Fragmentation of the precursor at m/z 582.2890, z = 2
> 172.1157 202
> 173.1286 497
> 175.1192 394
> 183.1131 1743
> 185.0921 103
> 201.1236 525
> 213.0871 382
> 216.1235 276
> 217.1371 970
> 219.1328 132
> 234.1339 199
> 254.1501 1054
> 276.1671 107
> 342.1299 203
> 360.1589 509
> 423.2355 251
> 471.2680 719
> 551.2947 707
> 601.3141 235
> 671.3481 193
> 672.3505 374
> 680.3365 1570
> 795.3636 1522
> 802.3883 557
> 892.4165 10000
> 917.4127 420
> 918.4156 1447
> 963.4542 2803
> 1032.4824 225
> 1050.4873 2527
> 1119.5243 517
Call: ISAPDEQFTR (confidence 99%)
Chemical formula: C50H78N14O18; Monoisotopic mass: 1162.5619 Da; Explained intensity: 78%; Neutral mass: 1162.563 Da; Order taken from the database: none
Assigned peaks:
y1	175.1192
y2	276.1671
y3	423.2355
y4	551.2947
y5	680.3365
y6	795.3636
y7	892.4165
y8	963.4542
y9	1050.4873
b2	201.1236
y9-H2O	1032.4824
b2-H2O	183.1131
b3-H2O	254.1501
a2	173.1286
int(PD-CO)	185.0921
int(PD)	213.0871
int(PDE)	342.1299

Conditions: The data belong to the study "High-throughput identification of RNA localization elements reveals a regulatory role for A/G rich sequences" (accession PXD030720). The material is from Mus musculus. Recorded for this sample: material: RNA pull-down eluate from differentiated neuronal cell lysate; extract: desthiobiotinylated RNA affinity purification. The digesting enzyme was trypsin. Data were collected on Q Exactive HF. Multiply charged fragments may be listed at their singly charged m/z, since the data were charge-deconvoluted.